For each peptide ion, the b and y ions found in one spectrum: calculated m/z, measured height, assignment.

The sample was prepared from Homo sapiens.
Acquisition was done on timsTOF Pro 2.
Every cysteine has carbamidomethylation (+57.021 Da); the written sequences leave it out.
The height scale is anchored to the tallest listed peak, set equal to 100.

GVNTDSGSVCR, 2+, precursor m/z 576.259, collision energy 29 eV
372.19(41) b4
521.25(81) y4
578.27(46) y5
665.30(40) y6
718.30(39) b8
780.33(100) y7
881.38(32) y8
995.42(35) y9

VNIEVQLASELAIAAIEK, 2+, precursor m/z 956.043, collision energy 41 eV
276.16(100) y2
327.20(62) b3
389.24(28) y3
456.25(67) b4
460.28(61) y4
531.31(78) y5
555.31(76) b5
644.40(35) y6
683.37(79) b6
715.43(74) y7
796.46(39) b7
828.52(80) y8
867.49(63) b8
957.56(55) y9
1044.59(41) y10
1115.63(44) y11
1196.65(69) b11
1228.71(6) y12
1267.69(7) b12
1356.77(38) y13
1380.77(17) b13
1455.84(23) y14
1584.88(43) y15

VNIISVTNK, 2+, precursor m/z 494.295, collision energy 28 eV
261.16(100) y2
362.20(59) y3
461.27(91) y4
548.30(60) y5
661.39(69) y6
774.47(64) y7
888.51(8) y8

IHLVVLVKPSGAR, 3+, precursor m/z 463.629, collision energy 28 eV
251.15(82) b2
303.18(49) y3
364.23(36) b3
390.21(14) y4
463.30(46) b4
463.79(82) y9(2+)
487.26(74) y5
513.33(100) y10(2+)
562.37(45) b5
569.87(51) y11(2+)
615.36(89) y6
675.46(47) b6
714.43(57) y7
827.51(29) y8
926.58(29) y9
1025.65(20) y10

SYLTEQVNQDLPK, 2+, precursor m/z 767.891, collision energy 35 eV
465.23(39) b4
714.38(15) y6
722.34(70) b6
813.45(82) y7
821.40(100) b7
941.51(34) y8
1171.60(42) y10
1291.62(49) b11